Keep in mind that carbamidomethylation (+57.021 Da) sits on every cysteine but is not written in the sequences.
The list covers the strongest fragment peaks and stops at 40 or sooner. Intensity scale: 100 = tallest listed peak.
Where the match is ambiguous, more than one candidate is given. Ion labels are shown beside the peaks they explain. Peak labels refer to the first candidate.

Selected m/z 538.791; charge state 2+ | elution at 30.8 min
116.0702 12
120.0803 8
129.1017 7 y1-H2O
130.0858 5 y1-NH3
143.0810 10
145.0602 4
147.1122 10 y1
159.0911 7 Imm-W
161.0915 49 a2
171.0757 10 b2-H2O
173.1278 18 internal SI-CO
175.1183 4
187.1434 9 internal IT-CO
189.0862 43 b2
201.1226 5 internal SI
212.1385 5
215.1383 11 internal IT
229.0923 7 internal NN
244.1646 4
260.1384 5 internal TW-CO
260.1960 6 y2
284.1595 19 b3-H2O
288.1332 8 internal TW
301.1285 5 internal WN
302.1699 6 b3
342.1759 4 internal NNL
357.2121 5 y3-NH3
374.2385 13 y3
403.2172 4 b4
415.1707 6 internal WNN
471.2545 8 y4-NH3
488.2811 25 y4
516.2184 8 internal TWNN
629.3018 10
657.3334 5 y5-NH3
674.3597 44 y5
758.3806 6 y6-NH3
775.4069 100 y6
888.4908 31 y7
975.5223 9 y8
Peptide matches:
#1 TSITWNNLK: 0.99
Modified residues: none; Theoretical neutral mass: 1075.5662 Da; Specificity: one end was not made by the enzyme; Residues whose order the peaks leave open: none

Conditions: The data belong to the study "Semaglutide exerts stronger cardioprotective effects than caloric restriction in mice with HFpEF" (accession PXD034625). Organism: Mus musculus. Sample details: material: blood plasma. The protease used was trypsin. These are HCD spectra.